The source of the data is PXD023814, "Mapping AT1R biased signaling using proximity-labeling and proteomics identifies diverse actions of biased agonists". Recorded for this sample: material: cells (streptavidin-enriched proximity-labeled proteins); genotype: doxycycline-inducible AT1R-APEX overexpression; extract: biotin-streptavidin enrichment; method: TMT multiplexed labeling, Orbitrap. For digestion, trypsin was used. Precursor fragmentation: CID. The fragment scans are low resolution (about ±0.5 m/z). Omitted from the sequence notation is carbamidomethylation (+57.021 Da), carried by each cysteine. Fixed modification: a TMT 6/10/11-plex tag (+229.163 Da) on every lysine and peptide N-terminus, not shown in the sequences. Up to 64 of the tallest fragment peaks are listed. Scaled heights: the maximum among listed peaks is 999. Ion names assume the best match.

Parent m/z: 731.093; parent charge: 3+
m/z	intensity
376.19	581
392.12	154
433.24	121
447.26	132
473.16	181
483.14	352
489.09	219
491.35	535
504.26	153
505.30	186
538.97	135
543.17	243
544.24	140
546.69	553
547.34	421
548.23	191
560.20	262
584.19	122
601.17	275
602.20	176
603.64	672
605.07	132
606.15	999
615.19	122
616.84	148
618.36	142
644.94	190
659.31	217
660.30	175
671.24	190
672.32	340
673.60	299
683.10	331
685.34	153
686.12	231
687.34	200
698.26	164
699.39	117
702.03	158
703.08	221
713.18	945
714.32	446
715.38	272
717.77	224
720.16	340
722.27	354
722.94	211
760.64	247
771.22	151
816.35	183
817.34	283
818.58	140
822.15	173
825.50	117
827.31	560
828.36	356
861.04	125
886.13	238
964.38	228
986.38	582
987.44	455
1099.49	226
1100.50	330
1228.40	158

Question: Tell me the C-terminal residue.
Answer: Arginine (R).

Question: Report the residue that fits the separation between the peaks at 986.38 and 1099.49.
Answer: With a residue mass of 113.08, leucine or isoleucine (L/I) matches the gap of 113.11.

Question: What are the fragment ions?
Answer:
543.17	y5+
672.32	y6+
771.22	y7+
986.38	y9+
1099.49	y10+
683.10	y12++
601.17	b3+
827.31	b5+
964.38	b6+
483.14	b6++
546.69	b7++
603.64	b8++
828.36	b5+ iso1
987.44	y9+ iso1

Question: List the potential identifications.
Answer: LEEIIHQITNVEALIAR - 99%

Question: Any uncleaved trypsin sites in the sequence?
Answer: No.

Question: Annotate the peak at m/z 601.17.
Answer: m/z 601.17: b3+, the first 3 residues (LEE), charge 1+.

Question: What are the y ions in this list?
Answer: y5, y6, y7, y9, y10 and y12.